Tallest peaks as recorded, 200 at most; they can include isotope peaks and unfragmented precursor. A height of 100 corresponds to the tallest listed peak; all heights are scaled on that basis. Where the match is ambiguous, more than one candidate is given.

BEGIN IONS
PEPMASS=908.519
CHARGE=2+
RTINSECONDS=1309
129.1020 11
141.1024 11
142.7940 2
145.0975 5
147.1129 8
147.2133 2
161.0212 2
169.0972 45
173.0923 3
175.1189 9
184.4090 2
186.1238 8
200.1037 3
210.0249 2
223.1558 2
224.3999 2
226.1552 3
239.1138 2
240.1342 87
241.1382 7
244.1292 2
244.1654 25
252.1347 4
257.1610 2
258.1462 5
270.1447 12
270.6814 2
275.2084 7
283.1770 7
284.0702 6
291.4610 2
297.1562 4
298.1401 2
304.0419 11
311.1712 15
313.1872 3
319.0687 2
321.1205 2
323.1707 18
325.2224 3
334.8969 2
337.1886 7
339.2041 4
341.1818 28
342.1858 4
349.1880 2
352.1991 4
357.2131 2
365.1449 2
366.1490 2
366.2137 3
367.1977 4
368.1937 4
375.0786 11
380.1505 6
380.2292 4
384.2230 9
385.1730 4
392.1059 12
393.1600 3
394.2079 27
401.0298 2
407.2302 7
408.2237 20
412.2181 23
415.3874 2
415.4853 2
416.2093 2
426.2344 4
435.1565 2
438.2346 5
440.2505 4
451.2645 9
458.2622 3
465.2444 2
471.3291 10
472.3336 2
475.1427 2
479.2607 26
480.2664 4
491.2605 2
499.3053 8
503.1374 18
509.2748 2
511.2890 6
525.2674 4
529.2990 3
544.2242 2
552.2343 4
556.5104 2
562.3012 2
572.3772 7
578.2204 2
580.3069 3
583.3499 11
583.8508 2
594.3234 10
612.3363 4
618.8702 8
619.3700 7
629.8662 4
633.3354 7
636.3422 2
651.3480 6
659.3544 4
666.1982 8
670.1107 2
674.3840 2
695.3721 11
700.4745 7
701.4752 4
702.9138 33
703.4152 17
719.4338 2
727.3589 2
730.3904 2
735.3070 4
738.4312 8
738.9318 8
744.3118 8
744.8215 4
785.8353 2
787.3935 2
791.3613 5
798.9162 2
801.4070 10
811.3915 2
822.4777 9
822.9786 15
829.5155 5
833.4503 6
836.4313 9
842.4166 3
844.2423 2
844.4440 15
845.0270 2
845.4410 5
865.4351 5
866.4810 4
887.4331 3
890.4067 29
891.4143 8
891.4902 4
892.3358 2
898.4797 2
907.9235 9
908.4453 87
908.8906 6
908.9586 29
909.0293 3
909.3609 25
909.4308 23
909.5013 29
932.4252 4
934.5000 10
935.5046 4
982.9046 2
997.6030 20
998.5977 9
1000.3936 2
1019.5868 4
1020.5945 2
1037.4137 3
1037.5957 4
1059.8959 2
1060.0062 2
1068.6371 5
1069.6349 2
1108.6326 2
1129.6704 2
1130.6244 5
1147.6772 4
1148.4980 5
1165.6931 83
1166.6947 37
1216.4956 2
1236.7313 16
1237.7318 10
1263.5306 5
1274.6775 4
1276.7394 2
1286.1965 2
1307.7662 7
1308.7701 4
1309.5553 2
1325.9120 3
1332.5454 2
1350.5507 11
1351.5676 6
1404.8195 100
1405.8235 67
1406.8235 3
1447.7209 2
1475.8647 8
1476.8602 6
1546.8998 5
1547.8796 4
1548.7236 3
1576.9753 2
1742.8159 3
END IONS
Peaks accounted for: 129.1020 (y1-H2O); 141.1024 (AP-CO internal); 145.0975 (a2); 147.1129 (y1); 169.0972 (AP internal); 173.0923 (b2); 240.1342 (APA internal); 241.1382 (APA internal isotope); 252.1347 (b3-H2O); 258.1462 (EK internal); 270.1447 (b3); 275.2084 (y2); 298.1401 (PAE internal); 311.1712 (APAA internal); 313.1872 (a4); 323.1707 (b4-H2O); 325.2224 (PVK internal); 337.1886 (PAAP internal); 341.1818 (b4); 342.1858 (b4 isotope); 384.2230 (a5); 394.2079 (b5-H2O); 408.2237 (PAAPA internal); 412.2181 (b5); 426.2344 (PAEK internal); 471.3291 (y4); 472.3336 (y4 isotope); 479.2607 (PAAPAA internal); 480.2664 (PAAPAA internal isotope); 491.2605 (b6-H2O); 499.3053 (y9++); 509.2748 (b6); 562.3012 (b7-H2O); 572.3772 (y5); 580.3069 (b7); 583.3499 (y11++); 583.8508 (y11++ isotope); 594.3234 (PAPAEK internal); 618.8702 (y12++); 619.3700 (y12++ isotope); 633.3354 (b8-H2O); 651.3480 (b8); 700.4745 (y6); 701.4752 (y6 isotope); 702.9138 (y14++); 703.4152 (y14++ isotope); 730.3904 (b9-H2O); 738.4312 (y15++); 738.9318 (y15++ isotope); 822.4777 (y17++); 822.9786 (y17++ isotope); 829.5155 (y7); 898.4797 (b11-H2O); 997.6030 (y9); 998.5977 (y9 isotope); 1068.6371 (y10); 1069.6349 (y10 isotope); 1147.6772 (y11-H2O); 1165.6931 (y11); 1166.6947 (y11 isotope); 1236.7313 (y12); 1237.7318 (y12 isotope); 1307.7662 (y13); 1308.7701 (y13 isotope); 1404.8195 (y14); 1405.8235 (y14 isotope); 1406.8235 (y14 2nd isotope); 1475.8647 (y15); 1476.8602 (y15 isotope); 1546.8998 (y16)
Interpretation: TAPAAPAAPAPAEKTPVKK (99%)
Calculated mass: 1815.0254 Da | Bonds covered: 15 of 18

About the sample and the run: The origin of the sample is Homo sapiens. Sample details: clinical group: histologically normal; time: adult; material: natural killer cells; extract: basic reversed-phase peptide fractionation; method: basic reversed-phase fractionation, LTQ Orbitrap Elite; fraction: 01. These are HCD spectra.